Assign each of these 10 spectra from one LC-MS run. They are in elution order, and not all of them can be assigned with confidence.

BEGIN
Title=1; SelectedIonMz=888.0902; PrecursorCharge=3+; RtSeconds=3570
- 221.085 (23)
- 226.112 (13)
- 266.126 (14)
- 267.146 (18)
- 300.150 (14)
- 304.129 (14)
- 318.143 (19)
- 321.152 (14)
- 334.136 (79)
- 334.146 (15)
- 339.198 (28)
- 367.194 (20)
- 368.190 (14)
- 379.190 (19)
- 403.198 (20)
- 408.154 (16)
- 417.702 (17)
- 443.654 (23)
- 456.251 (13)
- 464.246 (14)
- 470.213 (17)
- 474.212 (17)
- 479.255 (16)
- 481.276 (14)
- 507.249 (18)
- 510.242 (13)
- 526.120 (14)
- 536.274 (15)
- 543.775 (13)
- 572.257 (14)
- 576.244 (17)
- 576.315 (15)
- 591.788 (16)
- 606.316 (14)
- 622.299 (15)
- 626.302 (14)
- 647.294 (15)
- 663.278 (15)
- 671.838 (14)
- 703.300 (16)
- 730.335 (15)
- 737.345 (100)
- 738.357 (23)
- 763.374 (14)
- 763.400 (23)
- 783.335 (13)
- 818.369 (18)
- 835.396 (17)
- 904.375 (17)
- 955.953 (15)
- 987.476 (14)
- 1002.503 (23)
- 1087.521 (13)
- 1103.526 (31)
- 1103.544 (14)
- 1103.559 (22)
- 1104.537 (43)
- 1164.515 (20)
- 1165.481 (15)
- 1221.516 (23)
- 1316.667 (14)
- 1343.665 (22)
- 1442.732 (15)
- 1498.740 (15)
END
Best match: DPQPLGEPPATPAAVGPTTMASGGGAPM[+15.9949]A
ID confidence: 85%
Alternatives: something else 15%
Precursor mass error: +2.7 ppm
Matched intensity: 19%
Observed mass: 2661.249 Da
Assigned peaks:
334.15,y3
576.24,y7
663.28,y8
737.35,b7
1002.50,b10
1103.54,b11
1164.52,y13
1221.52,y14
1498.74,b16

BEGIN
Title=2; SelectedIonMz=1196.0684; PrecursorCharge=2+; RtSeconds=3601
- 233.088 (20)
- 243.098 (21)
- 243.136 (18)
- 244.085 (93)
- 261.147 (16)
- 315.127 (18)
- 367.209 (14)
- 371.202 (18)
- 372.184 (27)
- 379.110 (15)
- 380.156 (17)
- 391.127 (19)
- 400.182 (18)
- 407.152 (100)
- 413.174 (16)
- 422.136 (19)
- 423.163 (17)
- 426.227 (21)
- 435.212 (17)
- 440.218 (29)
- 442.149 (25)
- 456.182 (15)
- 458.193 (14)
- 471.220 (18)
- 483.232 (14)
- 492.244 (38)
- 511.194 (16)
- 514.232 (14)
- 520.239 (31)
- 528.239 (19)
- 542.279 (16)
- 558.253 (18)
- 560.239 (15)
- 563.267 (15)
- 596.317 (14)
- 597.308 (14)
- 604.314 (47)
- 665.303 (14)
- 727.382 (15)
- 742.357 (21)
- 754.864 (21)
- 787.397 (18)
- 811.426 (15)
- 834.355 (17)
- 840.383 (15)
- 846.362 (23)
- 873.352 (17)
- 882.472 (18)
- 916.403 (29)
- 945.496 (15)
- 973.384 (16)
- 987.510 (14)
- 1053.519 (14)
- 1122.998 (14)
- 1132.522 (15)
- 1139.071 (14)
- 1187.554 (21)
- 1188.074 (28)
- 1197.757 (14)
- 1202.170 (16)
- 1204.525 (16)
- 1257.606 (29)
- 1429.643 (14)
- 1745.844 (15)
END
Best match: DQYLYYLNRTQNQSGSAQNK
ID confidence: 90%
Precursor mass error: -1.2 ppm
Matched intensity: 30%
Observed mass: 2390.122 Da
Assigned peaks:
371.20,y3-H2O
372.18,y3-NH3
407.15,b3
440.22,int(YLY)
458.19,int(QNQS)
492.24,a4
520.24,b4
604.31,y6
665.30,b5-H2O
846.36,b6
916.40,y9-NH3
1123.00,b19++
1187.55,precursor-NH3++

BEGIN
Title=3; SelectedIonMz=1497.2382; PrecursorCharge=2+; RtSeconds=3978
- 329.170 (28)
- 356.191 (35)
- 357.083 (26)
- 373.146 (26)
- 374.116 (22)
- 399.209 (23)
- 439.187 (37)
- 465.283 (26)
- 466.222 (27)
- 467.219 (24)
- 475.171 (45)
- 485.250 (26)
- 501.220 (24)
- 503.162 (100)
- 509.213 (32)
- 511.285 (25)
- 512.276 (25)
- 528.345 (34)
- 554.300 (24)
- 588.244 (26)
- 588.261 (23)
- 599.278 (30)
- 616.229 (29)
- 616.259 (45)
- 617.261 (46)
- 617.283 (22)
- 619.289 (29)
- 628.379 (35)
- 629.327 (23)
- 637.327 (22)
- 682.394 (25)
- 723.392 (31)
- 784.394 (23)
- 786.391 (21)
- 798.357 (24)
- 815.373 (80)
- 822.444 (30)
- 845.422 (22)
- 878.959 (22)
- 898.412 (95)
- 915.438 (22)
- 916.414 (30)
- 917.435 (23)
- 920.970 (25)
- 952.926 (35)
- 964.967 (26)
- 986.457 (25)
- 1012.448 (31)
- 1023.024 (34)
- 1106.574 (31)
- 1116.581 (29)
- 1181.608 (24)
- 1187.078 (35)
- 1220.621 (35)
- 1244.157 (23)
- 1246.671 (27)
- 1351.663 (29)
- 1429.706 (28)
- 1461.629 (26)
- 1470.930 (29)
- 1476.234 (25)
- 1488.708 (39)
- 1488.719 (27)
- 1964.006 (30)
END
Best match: DEEEIKATNPVATERFGTVAVNLQSSST
ID confidence: 90%
Precursor mass error: -0.2 ppm
Matched intensity: 31%
Observed mass: 2992.462 Da
Assigned peaks:
356.19,int(NLQ)
374.12,b3
501.22,int(EEEI)
503.16,b4
509.21,y5
798.36,b7-NH3
815.37,b7
898.41,b8-H2O
916.41,b8
986.46,b18-NH3++
1012.45,b9-H2O
1106.57,y11
1116.58,y22-H2O++
1488.72,precursor-NH3++
1964.01,y19

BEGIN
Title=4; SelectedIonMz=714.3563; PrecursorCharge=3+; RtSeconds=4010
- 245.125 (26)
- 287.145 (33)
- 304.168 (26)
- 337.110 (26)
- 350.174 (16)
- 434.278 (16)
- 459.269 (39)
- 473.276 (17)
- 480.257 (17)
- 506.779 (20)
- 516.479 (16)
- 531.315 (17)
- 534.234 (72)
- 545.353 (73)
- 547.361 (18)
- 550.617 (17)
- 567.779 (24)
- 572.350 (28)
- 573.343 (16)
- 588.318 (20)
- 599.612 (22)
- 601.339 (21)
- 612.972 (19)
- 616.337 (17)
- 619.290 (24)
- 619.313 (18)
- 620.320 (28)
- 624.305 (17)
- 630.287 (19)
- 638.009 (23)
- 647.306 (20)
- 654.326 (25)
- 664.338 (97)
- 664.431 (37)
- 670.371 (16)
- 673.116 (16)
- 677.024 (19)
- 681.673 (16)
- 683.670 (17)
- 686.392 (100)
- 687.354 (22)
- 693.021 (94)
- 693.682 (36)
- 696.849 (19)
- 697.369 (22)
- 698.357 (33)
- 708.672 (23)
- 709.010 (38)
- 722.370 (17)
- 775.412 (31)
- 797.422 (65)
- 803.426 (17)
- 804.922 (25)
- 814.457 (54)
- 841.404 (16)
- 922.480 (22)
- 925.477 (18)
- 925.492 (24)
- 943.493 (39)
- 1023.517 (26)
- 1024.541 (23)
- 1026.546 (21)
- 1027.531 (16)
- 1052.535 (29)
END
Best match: DDFRIKFEM[+15.9949]EQNLRQGV
ID confidence: 99%
Precursor mass error: +4.6 ppm
Matched intensity: 40%
Observed mass: 2140.047 Da
Assigned peaks:
459.27,y4
534.23,b4
545.35,int(FRIK)
572.35,y5
630.29,b5-NH3
647.31,b5
686.39,y6
693.02,precursor-CH4SO+++
708.67,precursor-NH3+++
709.01,precursor-NH3+++ isotope
775.41,b6
797.42,y7-NH3
814.46,y7
922.48,b7
925.49,y8-H2O
943.49,y8

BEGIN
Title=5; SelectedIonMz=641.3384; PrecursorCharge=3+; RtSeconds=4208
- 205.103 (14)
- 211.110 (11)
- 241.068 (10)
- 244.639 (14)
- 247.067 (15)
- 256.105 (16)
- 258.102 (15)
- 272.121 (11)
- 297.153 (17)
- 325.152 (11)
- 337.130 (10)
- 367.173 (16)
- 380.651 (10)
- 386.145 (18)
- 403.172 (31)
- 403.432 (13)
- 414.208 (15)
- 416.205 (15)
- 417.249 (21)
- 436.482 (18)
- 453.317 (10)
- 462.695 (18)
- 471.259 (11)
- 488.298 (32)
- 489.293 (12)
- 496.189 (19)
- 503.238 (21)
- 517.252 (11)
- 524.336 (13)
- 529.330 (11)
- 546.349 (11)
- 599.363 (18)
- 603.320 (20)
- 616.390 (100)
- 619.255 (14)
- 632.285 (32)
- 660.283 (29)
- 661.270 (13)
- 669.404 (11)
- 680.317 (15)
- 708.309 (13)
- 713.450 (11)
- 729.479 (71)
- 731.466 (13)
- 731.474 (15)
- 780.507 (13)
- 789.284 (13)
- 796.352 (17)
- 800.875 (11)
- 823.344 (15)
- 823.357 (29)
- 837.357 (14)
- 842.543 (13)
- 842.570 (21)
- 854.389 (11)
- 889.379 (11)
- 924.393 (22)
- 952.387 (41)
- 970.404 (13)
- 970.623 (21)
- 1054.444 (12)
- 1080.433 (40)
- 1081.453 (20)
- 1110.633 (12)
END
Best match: DMRQEYEQLIAKNRK
ID confidence: 99%
Precursor mass error: +4.9 ppm
Matched intensity: 43%
Observed mass: 1920.993 Da
Assigned peaks:
386.15,b3-NH3
403.17,b3
414.21,int(RQE)
417.25,y3
599.36,y5-NH3
616.39,y5
632.29,a5
660.28,b5
680.32,b11-H2O++
729.48,y6
823.34,b6
842.57,y7
924.39,a7
952.39,b7
970.62,y8
1080.43,b8

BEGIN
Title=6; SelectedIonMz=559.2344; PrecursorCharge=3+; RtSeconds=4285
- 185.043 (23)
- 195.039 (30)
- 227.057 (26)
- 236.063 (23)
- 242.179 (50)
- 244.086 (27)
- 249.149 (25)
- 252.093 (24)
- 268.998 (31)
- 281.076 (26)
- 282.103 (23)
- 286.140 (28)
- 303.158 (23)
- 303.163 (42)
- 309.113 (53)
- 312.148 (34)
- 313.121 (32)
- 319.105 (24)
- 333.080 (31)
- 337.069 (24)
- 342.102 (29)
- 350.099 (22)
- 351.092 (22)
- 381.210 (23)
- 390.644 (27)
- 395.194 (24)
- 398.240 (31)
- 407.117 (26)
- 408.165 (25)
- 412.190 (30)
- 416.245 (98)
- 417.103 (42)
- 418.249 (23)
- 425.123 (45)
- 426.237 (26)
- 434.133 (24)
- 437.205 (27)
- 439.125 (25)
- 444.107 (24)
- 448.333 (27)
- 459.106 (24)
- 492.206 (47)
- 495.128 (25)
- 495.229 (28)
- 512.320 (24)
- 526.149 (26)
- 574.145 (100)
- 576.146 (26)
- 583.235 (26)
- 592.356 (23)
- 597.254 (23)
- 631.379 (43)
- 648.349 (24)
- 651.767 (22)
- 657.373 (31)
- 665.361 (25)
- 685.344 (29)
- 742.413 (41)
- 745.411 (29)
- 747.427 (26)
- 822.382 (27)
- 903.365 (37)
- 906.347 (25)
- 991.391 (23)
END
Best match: DNQDTISSKLKEC[+45.9877]C[+45.9877]
ID confidence: 60%
Alternatives: something else 40%
Observed mass: 1674.681 Da
Assigned peaks:
408.17,y6++
495.23,b9++
574.15,y4

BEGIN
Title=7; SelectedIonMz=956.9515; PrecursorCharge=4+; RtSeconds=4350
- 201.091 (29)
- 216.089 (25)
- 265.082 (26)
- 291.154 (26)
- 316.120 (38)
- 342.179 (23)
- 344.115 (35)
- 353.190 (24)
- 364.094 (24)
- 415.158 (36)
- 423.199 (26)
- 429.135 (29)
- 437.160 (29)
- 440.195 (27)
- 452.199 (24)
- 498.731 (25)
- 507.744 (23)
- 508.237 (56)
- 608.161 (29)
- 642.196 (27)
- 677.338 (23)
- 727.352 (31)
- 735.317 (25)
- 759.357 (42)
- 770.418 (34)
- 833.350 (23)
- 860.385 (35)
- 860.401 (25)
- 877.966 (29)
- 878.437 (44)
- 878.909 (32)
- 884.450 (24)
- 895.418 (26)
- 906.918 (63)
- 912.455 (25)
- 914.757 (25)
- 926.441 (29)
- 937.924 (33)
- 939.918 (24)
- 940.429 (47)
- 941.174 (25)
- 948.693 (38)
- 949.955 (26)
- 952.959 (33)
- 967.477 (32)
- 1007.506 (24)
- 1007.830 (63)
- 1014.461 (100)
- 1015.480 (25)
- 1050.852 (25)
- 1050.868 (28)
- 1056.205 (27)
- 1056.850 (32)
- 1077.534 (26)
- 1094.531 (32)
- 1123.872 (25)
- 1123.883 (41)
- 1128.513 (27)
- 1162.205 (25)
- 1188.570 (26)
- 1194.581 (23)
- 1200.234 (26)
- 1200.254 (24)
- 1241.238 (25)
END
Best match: DNNNSNFTWTGASKYNLNGRESIINPGTAMASHKD
ID confidence: 60%
Alternatives: something else 40%
Observed mass: 3823.777 Da
Assigned peaks:
316.12,a3
344.12,b3
498.73,y10-H2O++
507.74,y10++
759.36,y7
860.40,y8
1014.46,y10
1056.21,y29+++
1128.51,y11
1188.57,b33+++

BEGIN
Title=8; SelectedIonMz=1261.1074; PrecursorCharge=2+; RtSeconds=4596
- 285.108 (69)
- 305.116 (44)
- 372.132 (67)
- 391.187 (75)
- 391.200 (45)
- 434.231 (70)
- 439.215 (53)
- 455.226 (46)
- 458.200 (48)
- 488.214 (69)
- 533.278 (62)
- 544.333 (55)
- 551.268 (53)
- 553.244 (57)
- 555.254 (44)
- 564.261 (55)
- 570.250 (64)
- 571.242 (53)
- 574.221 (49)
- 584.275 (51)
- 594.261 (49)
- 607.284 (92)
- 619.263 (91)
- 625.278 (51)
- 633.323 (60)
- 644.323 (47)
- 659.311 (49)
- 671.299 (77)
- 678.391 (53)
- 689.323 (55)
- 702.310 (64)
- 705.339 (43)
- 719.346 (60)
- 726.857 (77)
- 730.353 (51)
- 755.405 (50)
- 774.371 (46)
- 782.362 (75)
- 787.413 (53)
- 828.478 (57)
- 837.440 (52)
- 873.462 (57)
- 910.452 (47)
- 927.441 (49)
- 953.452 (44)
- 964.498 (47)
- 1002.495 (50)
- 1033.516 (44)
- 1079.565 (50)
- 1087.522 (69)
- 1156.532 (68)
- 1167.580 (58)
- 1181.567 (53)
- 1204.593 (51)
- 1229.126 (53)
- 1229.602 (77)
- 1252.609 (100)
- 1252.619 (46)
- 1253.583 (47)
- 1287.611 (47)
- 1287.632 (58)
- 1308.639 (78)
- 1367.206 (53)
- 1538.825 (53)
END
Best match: DKFFPM[+15.9949]SGVMIFGKESAGASNTAL
ID confidence: 35%
Alternatives: DKFFPMSGVM[+15.9949]IFGKESAGASNTAL 25%; something else 40%
Positional isomers that this scan does not fully resolve.
Observed mass: 2520.200 Da
Assigned peaks, assuming the first:
391.20,b3
633.32,y7
774.37,y9-NH3
782.36,b6
1156.53,b10
1229.13,precursor-CH4SO++
1252.61,precursor-NH3++
1252.62,y13

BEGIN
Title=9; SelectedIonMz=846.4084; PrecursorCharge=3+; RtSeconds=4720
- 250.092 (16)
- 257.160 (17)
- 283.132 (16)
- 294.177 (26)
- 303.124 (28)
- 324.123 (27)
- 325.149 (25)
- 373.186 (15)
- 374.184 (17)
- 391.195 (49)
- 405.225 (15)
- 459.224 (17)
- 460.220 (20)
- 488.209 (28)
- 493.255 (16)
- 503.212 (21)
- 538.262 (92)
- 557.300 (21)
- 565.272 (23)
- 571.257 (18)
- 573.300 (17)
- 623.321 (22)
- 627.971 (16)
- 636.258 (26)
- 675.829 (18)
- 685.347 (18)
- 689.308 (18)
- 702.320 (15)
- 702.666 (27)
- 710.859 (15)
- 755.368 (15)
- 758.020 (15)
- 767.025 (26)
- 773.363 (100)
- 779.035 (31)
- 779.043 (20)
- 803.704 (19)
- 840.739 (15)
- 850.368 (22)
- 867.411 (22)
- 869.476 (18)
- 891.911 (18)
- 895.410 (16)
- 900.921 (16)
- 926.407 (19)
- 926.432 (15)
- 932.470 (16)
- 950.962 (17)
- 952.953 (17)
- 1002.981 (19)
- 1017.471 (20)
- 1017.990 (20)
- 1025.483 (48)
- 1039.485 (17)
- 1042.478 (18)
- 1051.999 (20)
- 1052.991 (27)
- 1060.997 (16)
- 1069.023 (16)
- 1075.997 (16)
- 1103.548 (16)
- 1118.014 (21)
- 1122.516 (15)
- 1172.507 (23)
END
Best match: DKFFPM[+15.9949]SGVM[+15.9949]IFGKESAGASNTAL
ID confidence: 90%
Precursor mass error: +2.2 ppm
Matched intensity: 21%
Observed mass: 2536.203 Da
Assigned peaks:
373.19,b3-H2O
391.20,b3
538.26,b4
840.74,precursor-NH3+++
926.41,b8
952.95,b17++
1025.48,b9
1052.00,b20-NH3++
1172.51,b10

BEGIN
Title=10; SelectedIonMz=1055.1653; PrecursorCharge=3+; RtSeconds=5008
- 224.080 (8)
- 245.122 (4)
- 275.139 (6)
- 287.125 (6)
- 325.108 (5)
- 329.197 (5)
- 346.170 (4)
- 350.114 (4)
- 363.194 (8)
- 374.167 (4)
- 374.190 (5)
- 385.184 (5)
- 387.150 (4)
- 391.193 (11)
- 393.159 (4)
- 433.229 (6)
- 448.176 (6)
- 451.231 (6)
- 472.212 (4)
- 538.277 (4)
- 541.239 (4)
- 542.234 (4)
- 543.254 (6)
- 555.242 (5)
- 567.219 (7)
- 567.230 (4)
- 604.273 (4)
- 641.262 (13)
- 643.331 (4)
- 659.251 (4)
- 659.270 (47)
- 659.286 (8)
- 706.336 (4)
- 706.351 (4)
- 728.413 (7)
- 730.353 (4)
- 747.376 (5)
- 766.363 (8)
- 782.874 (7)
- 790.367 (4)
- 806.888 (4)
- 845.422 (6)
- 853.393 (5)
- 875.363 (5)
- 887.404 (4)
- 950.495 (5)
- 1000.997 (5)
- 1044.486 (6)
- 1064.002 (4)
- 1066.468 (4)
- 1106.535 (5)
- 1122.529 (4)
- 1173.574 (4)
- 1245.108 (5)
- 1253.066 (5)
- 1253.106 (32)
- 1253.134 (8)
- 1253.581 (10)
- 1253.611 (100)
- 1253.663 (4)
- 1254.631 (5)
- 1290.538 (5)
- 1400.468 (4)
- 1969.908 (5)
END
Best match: no reliable match
Observed mass: 3162.474 Da

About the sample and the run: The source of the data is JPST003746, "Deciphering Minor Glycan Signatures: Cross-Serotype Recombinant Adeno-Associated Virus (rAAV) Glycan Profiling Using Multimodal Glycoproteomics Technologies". Conditions of this sample: organism: adeno-associated virus (recombinant vector); material: purified recombinant AAV vector preparation. The sample was digested using Asp-N. Acquisition instrument: timsTOF fleX MALDI-2.